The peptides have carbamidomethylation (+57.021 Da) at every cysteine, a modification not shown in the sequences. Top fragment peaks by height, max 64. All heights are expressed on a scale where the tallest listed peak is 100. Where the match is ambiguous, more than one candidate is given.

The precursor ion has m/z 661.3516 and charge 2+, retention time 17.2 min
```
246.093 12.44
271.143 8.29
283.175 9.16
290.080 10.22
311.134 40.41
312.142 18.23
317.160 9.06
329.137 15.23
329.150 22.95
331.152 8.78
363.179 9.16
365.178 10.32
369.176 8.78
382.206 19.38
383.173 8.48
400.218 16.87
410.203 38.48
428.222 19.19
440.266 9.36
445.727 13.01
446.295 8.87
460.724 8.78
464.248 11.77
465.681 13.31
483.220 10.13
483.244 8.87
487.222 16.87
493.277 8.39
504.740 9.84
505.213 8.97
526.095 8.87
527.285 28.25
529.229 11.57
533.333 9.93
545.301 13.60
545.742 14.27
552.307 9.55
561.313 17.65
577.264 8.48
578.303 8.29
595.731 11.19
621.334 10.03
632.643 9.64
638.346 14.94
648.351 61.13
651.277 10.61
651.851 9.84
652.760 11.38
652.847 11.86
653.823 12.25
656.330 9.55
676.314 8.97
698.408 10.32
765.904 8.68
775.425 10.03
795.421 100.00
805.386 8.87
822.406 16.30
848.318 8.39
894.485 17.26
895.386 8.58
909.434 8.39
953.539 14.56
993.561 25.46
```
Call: EAQVVFDSVISK (near certain)
Precursor mass error: -2.9 ppm | Bond coverage: 7 of 11 | Source protein: Phosphatidylinositol 4,5-bisphosphate-binding protein SLM2 (SLM2, P53955) | Position in protein: 385-396 | Neutral mass: 1320.689 Da
Explained peaks: [(446.295, "y4+"), (533.333, "y5+"), (648.351, "y6+"), (795.421, "y7+"), (894.485, "y8+"), (993.561, "y9+"), (561.313, "y10++"), (329.150, "b3+"), (428.222, "b4+"), (527.285, "b5+"), (552.307, "y10-H2O++"), (311.134, "b3-H2O+"), (410.203, "b4-H2O+"), (656.330, "b6-H2O+"), (400.218, "a4+"), (652.847, "p-NH3++")]

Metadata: Species sampled: Saccharomyces cerevisiae. The sample: strain: BY4741; material: isolated vacuoles; genotype: vps35 deletion; time: stationary phase. Digestion: trypsin. The spectra were recorded on timsTOF Pro.